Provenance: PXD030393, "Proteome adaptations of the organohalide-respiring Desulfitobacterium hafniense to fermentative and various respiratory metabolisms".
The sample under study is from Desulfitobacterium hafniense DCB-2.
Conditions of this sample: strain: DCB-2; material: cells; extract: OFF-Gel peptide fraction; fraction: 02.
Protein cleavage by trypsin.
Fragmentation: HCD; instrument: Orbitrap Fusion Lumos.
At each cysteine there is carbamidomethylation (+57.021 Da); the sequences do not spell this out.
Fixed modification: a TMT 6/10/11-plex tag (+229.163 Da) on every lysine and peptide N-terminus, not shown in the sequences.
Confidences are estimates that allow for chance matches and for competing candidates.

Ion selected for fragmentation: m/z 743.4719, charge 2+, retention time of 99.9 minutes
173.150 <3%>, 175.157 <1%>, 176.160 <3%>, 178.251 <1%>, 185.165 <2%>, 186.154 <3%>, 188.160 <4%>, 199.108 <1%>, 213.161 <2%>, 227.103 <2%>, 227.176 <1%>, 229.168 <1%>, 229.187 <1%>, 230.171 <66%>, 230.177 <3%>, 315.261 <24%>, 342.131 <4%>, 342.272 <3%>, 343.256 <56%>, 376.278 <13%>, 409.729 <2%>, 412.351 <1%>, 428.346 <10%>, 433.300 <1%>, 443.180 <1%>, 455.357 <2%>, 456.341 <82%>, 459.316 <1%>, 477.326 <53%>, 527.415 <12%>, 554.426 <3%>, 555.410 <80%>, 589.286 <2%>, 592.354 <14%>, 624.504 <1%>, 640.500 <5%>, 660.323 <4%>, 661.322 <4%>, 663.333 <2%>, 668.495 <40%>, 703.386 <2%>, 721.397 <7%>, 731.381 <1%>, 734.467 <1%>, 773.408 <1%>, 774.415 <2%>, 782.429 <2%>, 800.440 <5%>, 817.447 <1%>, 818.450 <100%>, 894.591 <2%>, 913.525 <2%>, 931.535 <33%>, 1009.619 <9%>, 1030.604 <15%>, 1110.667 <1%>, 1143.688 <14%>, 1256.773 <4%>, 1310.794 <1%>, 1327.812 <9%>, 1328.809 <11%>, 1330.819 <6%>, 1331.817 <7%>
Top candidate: LLVLPEDTK (prob. 99%)
Chemical formula: C63[13C]8H122N12[15N]2O19
Monoisotopic mass: 1484.9220 Da
Mass error: +4.9 ppm
Matched intensity: 88%
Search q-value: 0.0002
Matched peaks: 376.278 = y1, 477.326 = y2, 592.354 = y3, 721.397 = y4, 818.450 = y5, 409.729 = y5 2+, 931.535 = y6, 1030.604 = y7, 1143.688 = y8, 343.256 = b1, 456.341 = b2, 555.410 = b3, 668.495 = b4, 894.591 = b6, 1009.619 = b7, 1110.667 = b8, 459.316 = y2-H2O, 703.386 = y4-H2O, 800.440 = y5-H2O, 913.525 = y6-H2O, 315.261 = a1, 428.346 = a2, 527.415 = a3, 640.500 = a4, 734.467 = p-H2O 2+, 185.165 = internal-LV-CO, 199.108 = internal-PE-CO, 213.161 = internal-LV, 227.103 = internal-PE, 342.131 = internal-PED, 443.180 = internal-PEDT, 230.171 = cleaved tag